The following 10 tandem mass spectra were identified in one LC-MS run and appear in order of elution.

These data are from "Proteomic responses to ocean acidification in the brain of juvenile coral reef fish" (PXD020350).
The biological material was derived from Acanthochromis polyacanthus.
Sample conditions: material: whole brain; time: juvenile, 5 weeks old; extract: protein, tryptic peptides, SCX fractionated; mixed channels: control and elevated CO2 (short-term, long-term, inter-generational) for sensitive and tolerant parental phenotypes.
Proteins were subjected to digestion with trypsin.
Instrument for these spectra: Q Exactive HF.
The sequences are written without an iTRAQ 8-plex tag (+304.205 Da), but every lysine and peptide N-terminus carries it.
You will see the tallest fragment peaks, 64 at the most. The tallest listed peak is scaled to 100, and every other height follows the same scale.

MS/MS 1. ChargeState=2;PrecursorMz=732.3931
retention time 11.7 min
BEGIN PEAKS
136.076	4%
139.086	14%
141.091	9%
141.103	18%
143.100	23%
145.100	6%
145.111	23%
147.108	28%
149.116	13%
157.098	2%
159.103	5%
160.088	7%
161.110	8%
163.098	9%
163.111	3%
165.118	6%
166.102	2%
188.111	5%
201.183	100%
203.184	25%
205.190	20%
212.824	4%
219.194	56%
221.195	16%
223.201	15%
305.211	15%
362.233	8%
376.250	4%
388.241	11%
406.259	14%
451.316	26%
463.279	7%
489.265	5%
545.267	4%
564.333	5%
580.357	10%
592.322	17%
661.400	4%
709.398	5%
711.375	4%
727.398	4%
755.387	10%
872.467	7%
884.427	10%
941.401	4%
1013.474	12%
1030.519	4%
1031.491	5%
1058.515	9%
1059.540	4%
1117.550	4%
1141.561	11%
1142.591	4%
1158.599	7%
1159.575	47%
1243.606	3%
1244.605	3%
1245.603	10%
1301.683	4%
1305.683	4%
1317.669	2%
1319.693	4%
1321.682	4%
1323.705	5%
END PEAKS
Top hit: TGEYEEK - firm
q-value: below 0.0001; Precursor neutral mass: 1462.772 Da
Annotation:
BEGIN PEAKS
136.076	4% (Y immonium)
139.086	14% (unknown)
141.091	9% (unknown)
141.103	18% (unknown)
143.100	23% (unknown)
145.100	6% (unknown)
145.111	23% (unknown)
147.108	28% (unknown)
149.116	13% (unknown)
157.098	2% (unknown)
159.103	5% (unknown)
160.088	7% (unknown)
161.110	8% (unknown)
163.098	9% (unknown)
163.111	3% (unknown)
165.118	6% (unknown)
166.102	2% (unknown)
188.111	5% (unknown)
201.183	100% (unknown)
203.184	25% (unknown)
205.190	20% (unknown)
212.824	4% (unknown)
219.194	56% (unknown)
221.195	16% (unknown)
223.201	15% (unknown)
305.211	15% (whole tag)
362.233	8% (unknown)
376.250	4% (unknown)
388.241	11% (unknown)
406.259	14% (b1)
451.316	26% (y1)
463.279	7% (b2)
489.265	5% (unknown)
545.267	4% (unknown)
564.333	5% (a3)
580.357	10% (y2)
592.322	17% (b3)
661.400	4% (unknown)
709.398	5% (y3)
711.375	4% (unknown)
727.398	4% (unknown)
755.387	10% (b4)
872.467	7% (y4)
884.427	10% (b5)
941.401	4% (unknown)
1013.474	12% (b6)
1030.519	4% (unknown)
1031.491	5% (unknown)
1058.515	9% (y6)
1059.540	4% (unknown)
1117.550	4% (unknown)
1141.561	11% (unknown)
1142.591	4% (unknown)
1158.599	7% (unknown)
1159.575	47% (unknown)
1243.606	3% (unknown)
1244.605	3% (unknown)
1245.603	10% (unknown)
1301.683	4% (unknown)
1305.683	4% (unknown)
1317.669	2% (unknown)
1319.693	4% (unknown)
1321.682	4% (unknown)
1323.705	5% (unknown)
END PEAKS

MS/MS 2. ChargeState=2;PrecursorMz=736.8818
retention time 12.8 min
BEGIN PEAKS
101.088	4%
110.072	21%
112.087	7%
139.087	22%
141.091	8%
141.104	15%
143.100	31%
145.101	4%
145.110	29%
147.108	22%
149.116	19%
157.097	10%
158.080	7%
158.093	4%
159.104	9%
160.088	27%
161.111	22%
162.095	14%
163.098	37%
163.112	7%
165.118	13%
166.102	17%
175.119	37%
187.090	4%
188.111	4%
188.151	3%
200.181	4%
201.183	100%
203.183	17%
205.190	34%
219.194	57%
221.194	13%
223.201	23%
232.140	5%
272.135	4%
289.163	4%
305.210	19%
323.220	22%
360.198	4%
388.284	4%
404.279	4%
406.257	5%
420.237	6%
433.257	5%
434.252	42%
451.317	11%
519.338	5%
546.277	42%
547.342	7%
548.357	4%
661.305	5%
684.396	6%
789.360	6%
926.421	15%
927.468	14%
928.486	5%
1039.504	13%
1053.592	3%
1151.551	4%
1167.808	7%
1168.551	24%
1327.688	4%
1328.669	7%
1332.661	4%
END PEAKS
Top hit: EIHQDWANR - firm
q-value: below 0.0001; Precursor neutral mass: 1471.749 Da
Annotation:
BEGIN PEAKS
101.088	4% (unknown)
110.072	21% (H immonium)
112.087	7% (R-NH3 immonium)
139.087	22% (unknown)
141.091	8% (unknown)
141.104	15% (unknown)
143.100	31% (unknown)
145.101	4% (unknown)
145.110	29% (unknown)
147.108	22% (unknown)
149.116	19% (unknown)
157.097	10% (unknown)
158.080	7% (unknown)
158.093	4% (y1-NH3)
159.104	9% (unknown)
160.088	27% (unknown)
161.111	22% (unknown)
162.095	14% (unknown)
163.098	37% (unknown)
163.112	7% (unknown)
165.118	13% (unknown)
166.102	17% (unknown)
175.119	37% (y1)
187.090	4% (unknown)
188.111	4% (unknown)
188.151	3% (unknown)
200.181	4% (unknown)
201.183	100% (unknown)
203.183	17% (unknown)
205.190	34% (unknown)
219.194	57% (unknown)
221.194	13% (unknown)
223.201	23% (unknown)
232.140	5% (unknown)
272.135	4% (y2-NH3)
289.163	4% (y2)
305.210	19% (whole tag)
323.220	22% (unknown)
360.198	4% (y3)
388.284	4% (unknown)
404.279	4% (unknown)
406.257	5% (a1)
420.237	6% (unknown)
433.257	5% (unknown)
434.252	42% (b1)
451.317	11% (unknown)
519.338	5% (a2)
546.277	42% (y4)
547.342	7% (b2)
548.357	4% (unknown)
661.305	5% (y5)
684.396	6% (b3)
789.360	6% (y6)
926.421	15% (y7)
927.468	14% (b5)
928.486	5% (unknown)
1039.504	13% (y8)
1053.592	3% (unknown)
1151.551	4% (unknown)
1167.808	7% (unknown)
1168.551	24% (unknown)
1327.688	4% (unknown)
1328.669	7% (unknown)
1332.661	4% (unknown)
END PEAKS

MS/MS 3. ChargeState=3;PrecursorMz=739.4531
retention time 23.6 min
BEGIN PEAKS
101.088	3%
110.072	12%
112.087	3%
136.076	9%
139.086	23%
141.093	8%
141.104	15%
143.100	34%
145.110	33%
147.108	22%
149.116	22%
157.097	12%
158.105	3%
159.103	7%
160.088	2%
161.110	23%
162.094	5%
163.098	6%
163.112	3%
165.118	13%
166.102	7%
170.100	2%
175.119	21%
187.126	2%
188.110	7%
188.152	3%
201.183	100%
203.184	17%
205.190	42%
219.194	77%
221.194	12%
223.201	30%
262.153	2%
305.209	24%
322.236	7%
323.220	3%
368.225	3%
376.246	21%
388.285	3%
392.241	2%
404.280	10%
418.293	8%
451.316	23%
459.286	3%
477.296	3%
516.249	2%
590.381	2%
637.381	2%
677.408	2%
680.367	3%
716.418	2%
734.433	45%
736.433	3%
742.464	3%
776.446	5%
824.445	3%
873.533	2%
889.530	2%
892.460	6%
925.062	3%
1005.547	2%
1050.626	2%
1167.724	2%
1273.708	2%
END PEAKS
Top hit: ATLSM[+15.9949]LLKPGEK - good
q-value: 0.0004; Precursor neutral mass: 2215.337 Da
Annotation:
BEGIN PEAKS
101.088	3% (unknown)
110.072	12% (unknown)
112.087	3% (unknown)
136.076	9% (unknown)
139.086	23% (unknown)
141.093	8% (unknown)
141.104	15% (unknown)
143.100	34% (unknown)
145.110	33% (unknown)
147.108	22% (unknown)
149.116	22% (unknown)
157.097	12% (unknown)
158.105	3% (unknown)
159.103	7% (unknown)
160.088	2% (unknown)
161.110	23% (unknown)
162.094	5% (unknown)
163.098	6% (unknown)
163.112	3% (unknown)
165.118	13% (unknown)
166.102	7% (unknown)
170.100	2% (unknown)
175.119	21% (unknown)
187.126	2% (unknown)
188.110	7% (unknown)
188.152	3% (unknown)
201.183	100% (unknown)
203.184	17% (unknown)
205.190	42% (unknown)
219.194	77% (unknown)
221.194	12% (unknown)
223.201	30% (unknown)
262.153	2% (unknown)
305.209	24% (whole tag)
322.236	7% (unknown)
323.220	3% (unknown)
368.225	3% (unknown)
376.246	21% (b1)
388.285	3% (unknown)
392.241	2% (unknown)
404.280	10% (unknown)
418.293	8% (unknown)
451.316	23% (y1)
459.286	3% (b2-H2O)
477.296	3% (b2)
516.249	2% (unknown)
590.381	2% (b3)
637.381	2% (y3)
677.408	2% (b4)
680.367	3% (unknown)
716.418	2% (y4-H2O)
734.433	45% (y4)
736.433	3% (unknown)
742.464	3% (unknown)
776.446	5% (unknown)
824.445	3% (b5)
873.533	2% (b6-CH4SO)
889.530	2% (unknown)
892.460	6% (unknown)
925.062	3% (unknown)
1005.547	2% (unknown)
1050.626	2% (unknown)
1167.724	2% (unknown)
1273.708	2% (unknown)
END PEAKS

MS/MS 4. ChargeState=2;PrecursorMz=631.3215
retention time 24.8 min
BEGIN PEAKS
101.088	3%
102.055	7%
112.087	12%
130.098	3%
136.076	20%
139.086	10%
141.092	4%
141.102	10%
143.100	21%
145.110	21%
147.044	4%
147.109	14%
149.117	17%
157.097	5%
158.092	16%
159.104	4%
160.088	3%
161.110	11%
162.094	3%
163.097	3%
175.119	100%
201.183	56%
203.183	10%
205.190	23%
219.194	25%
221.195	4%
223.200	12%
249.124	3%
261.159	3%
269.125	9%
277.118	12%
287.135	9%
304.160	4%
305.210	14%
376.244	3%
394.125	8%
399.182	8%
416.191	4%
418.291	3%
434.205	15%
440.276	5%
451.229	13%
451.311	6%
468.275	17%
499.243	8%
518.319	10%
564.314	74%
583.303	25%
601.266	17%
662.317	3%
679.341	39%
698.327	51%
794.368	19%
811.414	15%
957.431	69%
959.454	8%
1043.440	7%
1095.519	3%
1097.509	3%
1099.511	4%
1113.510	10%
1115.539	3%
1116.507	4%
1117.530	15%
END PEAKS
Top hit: YDDIFER - firm
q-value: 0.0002; Precursor neutral mass: 1260.628 Da
Annotation:
BEGIN PEAKS
101.088	3% (unknown)
102.055	7% (E immonium)
112.087	12% (R-NH3 immonium)
130.098	3% (unknown)
136.076	20% (Y immonium)
139.086	10% (unknown)
141.092	4% (unknown)
141.102	10% (unknown)
143.100	21% (unknown)
145.110	21% (unknown)
147.044	4% (unknown)
147.109	14% (unknown)
149.117	17% (unknown)
157.097	5% (unknown)
158.092	16% (y1-NH3)
159.104	4% (unknown)
160.088	3% (unknown)
161.110	11% (unknown)
162.094	3% (unknown)
163.097	3% (unknown)
175.119	100% (y1)
201.183	56% (unknown)
203.183	10% (unknown)
205.190	23% (unknown)
219.194	25% (unknown)
221.195	4% (unknown)
223.200	12% (unknown)
249.124	3% (internal-FE-CO)
261.159	3% (internal-IF)
269.125	9% (unknown)
277.118	12% (internal-FE)
287.135	9% (y2-NH3)
304.160	4% (y2)
305.210	14% (whole tag)
376.244	3% (unknown)
394.125	8% (unknown)
399.182	8% (unknown)
416.191	4% (unknown)
418.291	3% (unknown)
434.205	15% (y3-NH3)
440.276	5% (a1)
451.229	13% (y3)
451.311	6% (unknown)
468.275	17% (b1)
499.243	8% (unknown)
518.319	10% (unknown)
564.314	74% (y4)
583.303	25% (b2)
601.266	17% (unknown)
662.317	3% (y5-NH3)
679.341	39% (y5)
698.327	51% (b3)
794.368	19% (y6)
811.414	15% (b4)
957.431	69% (unknown)
959.454	8% (unknown)
1043.440	7% (unknown)
1095.519	3% (unknown)
1097.509	3% (unknown)
1099.511	4% (unknown)
1113.510	10% (unknown)
1115.539	3% (unknown)
1116.507	4% (unknown)
1117.530	15% (unknown)
END PEAKS

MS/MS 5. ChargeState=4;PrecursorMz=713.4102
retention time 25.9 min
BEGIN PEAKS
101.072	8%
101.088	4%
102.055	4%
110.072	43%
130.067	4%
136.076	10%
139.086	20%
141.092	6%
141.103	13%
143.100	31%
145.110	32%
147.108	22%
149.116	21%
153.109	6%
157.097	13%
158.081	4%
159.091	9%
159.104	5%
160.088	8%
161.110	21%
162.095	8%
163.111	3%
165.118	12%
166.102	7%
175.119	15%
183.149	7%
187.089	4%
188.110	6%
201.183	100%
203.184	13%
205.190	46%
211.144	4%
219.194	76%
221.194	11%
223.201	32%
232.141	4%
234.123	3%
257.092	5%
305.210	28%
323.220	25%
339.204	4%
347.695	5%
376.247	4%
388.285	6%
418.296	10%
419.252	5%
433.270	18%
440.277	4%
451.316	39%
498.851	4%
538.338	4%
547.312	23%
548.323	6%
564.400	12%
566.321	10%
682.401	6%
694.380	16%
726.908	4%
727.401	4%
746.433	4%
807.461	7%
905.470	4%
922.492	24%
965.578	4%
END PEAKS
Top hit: QNFIDPLQNLHDKDLK - firm
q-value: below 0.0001; Precursor neutral mass: 2849.612 Da
Annotation:
BEGIN PEAKS
101.072	8% (Q immonium)
101.088	4% (unknown)
102.055	4% (unknown)
110.072	43% (H immonium)
130.067	4% (unknown)
136.076	10% (unknown)
139.086	20% (unknown)
141.092	6% (unknown)
141.103	13% (unknown)
143.100	31% (unknown)
145.110	32% (unknown)
147.108	22% (unknown)
149.116	21% (unknown)
153.109	6% (unknown)
157.097	13% (unknown)
158.081	4% (unknown)
159.091	9% (unknown)
159.104	5% (unknown)
160.088	8% (unknown)
161.110	21% (unknown)
162.095	8% (unknown)
163.111	3% (unknown)
165.118	12% (unknown)
166.102	7% (unknown)
175.119	15% (unknown)
183.149	7% (unknown)
187.089	4% (unknown)
188.110	6% (unknown)
201.183	100% (unknown)
203.184	13% (unknown)
205.190	46% (unknown)
211.144	4% (unknown)
219.194	76% (unknown)
221.194	11% (unknown)
223.201	32% (unknown)
232.141	4% (unknown)
234.123	3% (unknown)
257.092	5% (unknown)
305.210	28% (whole tag)
323.220	25% (unknown)
339.204	4% (internal-PLQ)
347.695	5% (unknown)
376.247	4% (unknown)
388.285	6% (unknown)
418.296	10% (unknown)
419.252	5% (unknown)
433.270	18% (b1)
440.277	4% (unknown)
451.316	39% (y1)
498.851	4% (unknown)
538.338	4% (unknown)
547.312	23% (b2)
548.323	6% (unknown)
564.400	12% (y2)
566.321	10% (unknown)
682.401	6% (unknown)
694.380	16% (b3)
726.908	4% (unknown)
727.401	4% (unknown)
746.433	4% (unknown)
807.461	7% (b4)
905.470	4% (b5-NH3)
922.492	24% (b5)
965.578	4% (unknown)
END PEAKS

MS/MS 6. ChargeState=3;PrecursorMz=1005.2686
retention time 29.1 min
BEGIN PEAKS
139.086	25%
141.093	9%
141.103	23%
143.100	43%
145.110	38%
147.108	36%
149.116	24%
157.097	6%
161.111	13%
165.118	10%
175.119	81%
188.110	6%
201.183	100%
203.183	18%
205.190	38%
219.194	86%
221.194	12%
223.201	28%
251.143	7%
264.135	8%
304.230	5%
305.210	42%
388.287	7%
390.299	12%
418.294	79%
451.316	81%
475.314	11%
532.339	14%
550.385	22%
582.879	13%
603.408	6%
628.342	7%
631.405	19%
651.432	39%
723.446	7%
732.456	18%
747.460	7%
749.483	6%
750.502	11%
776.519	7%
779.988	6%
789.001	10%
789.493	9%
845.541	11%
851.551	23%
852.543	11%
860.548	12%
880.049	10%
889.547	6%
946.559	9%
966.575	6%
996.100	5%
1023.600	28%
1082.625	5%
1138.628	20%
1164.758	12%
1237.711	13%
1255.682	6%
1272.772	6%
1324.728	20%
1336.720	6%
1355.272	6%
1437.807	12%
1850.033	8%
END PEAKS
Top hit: IGGVTKPTTIISVDGDTVTVK - firm
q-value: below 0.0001; Precursor neutral mass: 3012.784 Da
Annotation:
BEGIN PEAKS
139.086	25% (unknown)
141.093	9% (unknown)
141.103	23% (unknown)
143.100	43% (unknown)
145.110	38% (unknown)
147.108	36% (unknown)
149.116	24% (unknown)
157.097	6% (unknown)
161.111	13% (unknown)
165.118	10% (unknown)
175.119	81% (unknown)
188.110	6% (unknown)
201.183	100% (unknown)
203.183	18% (unknown)
205.190	38% (unknown)
219.194	86% (unknown)
221.194	12% (unknown)
223.201	28% (unknown)
251.143	7% (unknown)
264.135	8% (unknown)
304.230	5% (unknown)
305.210	42% (whole tag)
388.287	7% (unknown)
390.299	12% (a1)
418.294	79% (b1)
451.316	81% (y1)
475.314	11% (b2)
532.339	14% (b3)
550.385	22% (y2)
582.879	13% (b6^2)
603.408	6% (a4)
628.342	7% (unknown)
631.405	19% (b4)
651.432	39% (y3)
723.446	7% (b9-H2O^2)
732.456	18% (b5)
747.460	7% (unknown)
749.483	6% (unknown)
750.502	11% (y4)
776.519	7% (unknown)
779.988	6% (b10-H2O^2)
789.001	10% (b10^2)
789.493	9% (unknown)
845.541	11% (b11^2)
851.551	23% (y5)
852.543	11% (unknown)
860.548	12% (unknown)
880.049	10% (b12-H2O^2)
889.547	6% (unknown)
946.559	9% (unknown)
966.575	6% (y6)
996.100	5% (b14^2)
1023.600	28% (y7)
1082.625	5% (unknown)
1138.628	20% (y8)
1164.758	12% (b6)
1237.711	13% (y9)
1255.682	6% (unknown)
1272.772	6% (unknown)
1324.728	20% (y10)
1336.720	6% (unknown)
1355.272	6% (unknown)
1437.807	12% (y11)
1850.033	8% (y15)
END PEAKS

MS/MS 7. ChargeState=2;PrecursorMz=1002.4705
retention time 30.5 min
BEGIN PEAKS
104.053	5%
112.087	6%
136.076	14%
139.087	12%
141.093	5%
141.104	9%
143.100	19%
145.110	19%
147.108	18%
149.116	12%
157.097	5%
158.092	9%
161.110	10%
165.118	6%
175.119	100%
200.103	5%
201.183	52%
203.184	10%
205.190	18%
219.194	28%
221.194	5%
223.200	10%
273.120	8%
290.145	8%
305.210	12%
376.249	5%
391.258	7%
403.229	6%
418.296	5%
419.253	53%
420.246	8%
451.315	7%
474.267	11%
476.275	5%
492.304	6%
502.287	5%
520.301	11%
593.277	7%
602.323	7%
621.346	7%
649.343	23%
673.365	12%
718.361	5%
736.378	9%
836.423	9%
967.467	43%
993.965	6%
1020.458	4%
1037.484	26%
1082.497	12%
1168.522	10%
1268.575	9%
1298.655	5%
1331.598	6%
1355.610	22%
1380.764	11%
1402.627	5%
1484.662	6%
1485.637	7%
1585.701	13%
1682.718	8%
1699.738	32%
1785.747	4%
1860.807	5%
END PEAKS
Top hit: NTESWDMYAQALDR - firm
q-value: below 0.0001; Precursor neutral mass: 2002.926 Da
Annotation:
BEGIN PEAKS
104.053	5% (M immonium)
112.087	6% (R-NH3 immonium)
136.076	14% (Y immonium)
139.087	12% (unknown)
141.093	5% (unknown)
141.104	9% (unknown)
143.100	19% (unknown)
145.110	19% (unknown)
147.108	18% (unknown)
149.116	12% (unknown)
157.097	5% (unknown)
158.092	9% (y1-NH3)
161.110	10% (unknown)
165.118	6% (unknown)
175.119	100% (y1)
200.103	5% (internal-AQ)
201.183	52% (unknown)
203.184	10% (unknown)
205.190	18% (unknown)
219.194	28% (unknown)
221.194	5% (unknown)
223.200	10% (unknown)
273.120	8% (y2-NH3)
290.145	8% (y2)
305.210	12% (whole tag)
376.249	5% (unknown)
391.258	7% (a1)
403.229	6% (y3)
418.296	5% (unknown)
419.253	53% (b1)
420.246	8% (unknown)
451.315	7% (unknown)
474.267	11% (y4)
476.275	5% (unknown)
492.304	6% (a2)
502.287	5% (b2-H2O)
520.301	11% (b2)
593.277	7% (unknown)
602.323	7% (y5)
621.346	7% (a3)
649.343	23% (b3)
673.365	12% (y6)
718.361	5% (b4-H2O)
736.378	9% (b4)
836.423	9% (y7)
967.467	43% (y8)
993.965	6% (precursor-NH3^2)
1020.458	4% (b6-NH3)
1037.484	26% (b6)
1082.497	12% (y9)
1168.522	10% (b7)
1268.575	9% (y10)
1298.655	5% (unknown)
1331.598	6% (b8)
1355.610	22% (y11)
1380.764	11% (unknown)
1402.627	5% (b9)
1484.662	6% (y12)
1485.637	7% (unknown)
1585.701	13% (y13)
1682.718	8% (unknown)
1699.738	32% (unknown)
1785.747	4% (unknown)
1860.807	5% (unknown)
END PEAKS

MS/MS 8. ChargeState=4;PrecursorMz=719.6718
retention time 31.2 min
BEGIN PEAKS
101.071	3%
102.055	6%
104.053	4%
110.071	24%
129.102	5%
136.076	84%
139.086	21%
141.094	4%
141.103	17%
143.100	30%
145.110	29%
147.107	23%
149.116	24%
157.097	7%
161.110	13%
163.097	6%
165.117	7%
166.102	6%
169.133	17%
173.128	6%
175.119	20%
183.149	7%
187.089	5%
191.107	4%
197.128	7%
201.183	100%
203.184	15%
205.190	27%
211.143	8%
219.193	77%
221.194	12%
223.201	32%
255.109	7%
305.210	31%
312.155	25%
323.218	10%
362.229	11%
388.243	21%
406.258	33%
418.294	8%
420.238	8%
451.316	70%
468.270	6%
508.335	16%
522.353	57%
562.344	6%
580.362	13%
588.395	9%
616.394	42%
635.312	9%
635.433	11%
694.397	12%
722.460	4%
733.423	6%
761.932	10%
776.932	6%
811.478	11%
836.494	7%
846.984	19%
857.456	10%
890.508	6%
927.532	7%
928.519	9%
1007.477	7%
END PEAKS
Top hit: DKDQTVGLGVAYIANSIAK - firm
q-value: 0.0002; Precursor neutral mass: 2874.658 Da
Annotation:
BEGIN PEAKS
101.071	3% (Q immonium)
102.055	6% (unknown)
104.053	4% (unknown)
110.071	24% (unknown)
129.102	5% (unknown)
136.076	84% (Y immonium)
139.086	21% (unknown)
141.094	4% (unknown)
141.103	17% (unknown)
143.100	30% (unknown)
145.110	29% (unknown)
147.107	23% (unknown)
149.116	24% (unknown)
157.097	7% (unknown)
161.110	13% (unknown)
163.097	6% (unknown)
165.117	7% (unknown)
166.102	6% (unknown)
169.133	17% (unknown)
173.128	6% (unknown)
175.119	20% (unknown)
183.149	7% (unknown)
187.089	5% (unknown)
191.107	4% (unknown)
197.128	7% (unknown)
201.183	100% (unknown)
203.184	15% (unknown)
205.190	27% (unknown)
211.143	8% (unknown)
219.193	77% (unknown)
221.194	12% (unknown)
223.201	32% (unknown)
255.109	7% (unknown)
305.210	31% (whole tag)
312.155	25% (unknown)
323.218	10% (unknown)
362.229	11% (unknown)
388.243	21% (unknown)
406.258	33% (unknown)
418.294	8% (unknown)
420.238	8% (b1)
451.316	70% (y1)
468.270	6% (unknown)
508.335	16% (unknown)
522.353	57% (y2)
562.344	6% (unknown)
580.362	13% (unknown)
588.395	9% (unknown)
616.394	42% (unknown)
635.312	9% (unknown)
635.433	11% (y3)
694.397	12% (unknown)
722.460	4% (y4)
733.423	6% (b8^2)
761.932	10% (b9^2)
776.932	6% (unknown)
811.478	11% (b10^2)
836.494	7% (unknown)
846.984	19% (b11^2)
857.456	10% (unknown)
890.508	6% (y6-NH3)
927.532	7% (unknown)
928.519	9% (b12^2)
1007.477	7% (unknown)
END PEAKS

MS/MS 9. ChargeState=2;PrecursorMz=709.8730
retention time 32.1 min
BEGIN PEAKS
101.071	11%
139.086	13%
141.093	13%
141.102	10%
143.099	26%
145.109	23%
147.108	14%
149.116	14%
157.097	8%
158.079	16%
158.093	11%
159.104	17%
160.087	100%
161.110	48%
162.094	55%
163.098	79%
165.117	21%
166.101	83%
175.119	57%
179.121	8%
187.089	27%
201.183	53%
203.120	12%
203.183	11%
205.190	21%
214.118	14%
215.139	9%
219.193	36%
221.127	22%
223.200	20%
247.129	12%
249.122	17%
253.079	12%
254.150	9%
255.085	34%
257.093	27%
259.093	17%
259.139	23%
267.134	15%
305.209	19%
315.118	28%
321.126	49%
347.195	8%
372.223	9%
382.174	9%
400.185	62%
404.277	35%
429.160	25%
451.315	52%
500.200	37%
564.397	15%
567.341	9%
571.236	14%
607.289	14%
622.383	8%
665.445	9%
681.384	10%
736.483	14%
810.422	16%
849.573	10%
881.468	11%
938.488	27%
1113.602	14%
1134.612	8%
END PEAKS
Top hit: VYNEAGLTFT - good
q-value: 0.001; Precursor neutral mass: 1417.731 Da
Annotation:
BEGIN PEAKS
101.071	11% (unknown)
139.086	13% (unknown)
141.093	13% (unknown)
141.102	10% (unknown)
143.099	26% (unknown)
145.109	23% (unknown)
147.108	14% (unknown)
149.116	14% (unknown)
157.097	8% (unknown)
158.079	16% (unknown)
158.093	11% (unknown)
159.104	17% (unknown)
160.087	100% (unknown)
161.110	48% (unknown)
162.094	55% (unknown)
163.098	79% (unknown)
165.117	21% (unknown)
166.101	83% (unknown)
175.119	57% (unknown)
179.121	8% (unknown)
187.089	27% (unknown)
201.183	53% (unknown)
203.120	12% (unknown)
203.183	11% (unknown)
205.190	21% (unknown)
214.118	14% (unknown)
215.139	9% (unknown)
219.193	36% (unknown)
221.127	22% (unknown)
223.200	20% (unknown)
247.129	12% (unknown)
249.122	17% (y2-H2O)
253.079	12% (unknown)
254.150	9% (unknown)
255.085	34% (unknown)
257.093	27% (unknown)
259.093	17% (unknown)
259.139	23% (unknown)
267.134	15% (y2)
305.209	19% (whole tag)
315.118	28% (unknown)
321.126	49% (unknown)
347.195	8% (unknown)
372.223	9% (unknown)
382.174	9% (unknown)
400.185	62% (unknown)
404.277	35% (b1)
429.160	25% (unknown)
451.315	52% (unknown)
500.200	37% (unknown)
564.397	15% (unknown)
567.341	9% (b2)
571.236	14% (unknown)
607.289	14% (unknown)
622.383	8% (unknown)
665.445	9% (unknown)
681.384	10% (b3)
736.483	14% (unknown)
810.422	16% (b4)
849.573	10% (unknown)
881.468	11% (b5)
938.488	27% (b6)
1113.602	14% (unknown)
1134.612	8% (b8-H2O)
END PEAKS

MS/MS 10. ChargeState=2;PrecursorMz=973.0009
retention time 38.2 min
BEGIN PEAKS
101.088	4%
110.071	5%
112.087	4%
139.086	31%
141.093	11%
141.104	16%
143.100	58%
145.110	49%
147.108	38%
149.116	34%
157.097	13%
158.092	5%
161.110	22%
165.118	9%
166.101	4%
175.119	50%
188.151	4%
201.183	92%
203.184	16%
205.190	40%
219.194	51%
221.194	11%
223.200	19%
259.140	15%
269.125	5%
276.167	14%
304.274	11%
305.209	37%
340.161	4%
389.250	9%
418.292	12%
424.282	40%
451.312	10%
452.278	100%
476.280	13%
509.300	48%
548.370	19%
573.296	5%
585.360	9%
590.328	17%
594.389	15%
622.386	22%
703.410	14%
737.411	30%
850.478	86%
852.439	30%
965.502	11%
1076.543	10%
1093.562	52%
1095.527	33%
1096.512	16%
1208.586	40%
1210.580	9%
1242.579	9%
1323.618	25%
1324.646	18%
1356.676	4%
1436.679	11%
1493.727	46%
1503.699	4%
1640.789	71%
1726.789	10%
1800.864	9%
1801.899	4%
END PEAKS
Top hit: FGIDDQDFLNSLTR - firm
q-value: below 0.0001; Precursor neutral mass: 1943.987 Da
Annotation:
BEGIN PEAKS
101.088	4% (unknown)
110.071	5% (unknown)
112.087	4% (R-NH3 immonium)
139.086	31% (unknown)
141.093	11% (unknown)
141.104	16% (unknown)
143.100	58% (unknown)
145.110	49% (unknown)
147.108	38% (unknown)
149.116	34% (unknown)
157.097	13% (unknown)
158.092	5% (y1-NH3)
161.110	22% (unknown)
165.118	9% (unknown)
166.101	4% (unknown)
175.119	50% (y1)
188.151	4% (unknown)
201.183	92% (unknown)
203.184	16% (unknown)
205.190	40% (unknown)
219.194	51% (unknown)
221.194	11% (unknown)
223.200	19% (unknown)
259.140	15% (y2-NH3)
269.125	5% (unknown)
276.167	14% (y2)
304.274	11% (unknown)
305.209	37% (unknown)
340.161	4% (unknown)
389.250	9% (y3)
418.292	12% (unknown)
424.282	40% (a1)
451.312	10% (unknown)
452.278	100% (b1)
476.280	13% (y4)
509.300	48% (b2)
548.370	19% (unknown)
573.296	5% (y5-NH3)
585.360	9% (unknown)
590.328	17% (y5)
594.389	15% (a3)
622.386	22% (b3)
703.410	14% (y6)
737.411	30% (b4)
850.478	86% (y7)
852.439	30% (b5)
965.502	11% (y8)
1076.543	10% (y9-NH3)
1093.562	52% (y9)
1095.527	33% (b7)
1096.512	16% (unknown)
1208.586	40% (y10)
1210.580	9% (unknown)
1242.579	9% (b8)
1323.618	25% (y11)
1324.646	18% (unknown)
1356.676	4% (unknown)
1436.679	11% (unknown)
1493.727	46% (y13)
1503.699	4% (unknown)
1640.789	71% (unknown)
1726.789	10% (unknown)
1800.864	9% (unknown)
1801.899	4% (unknown)
END PEAKS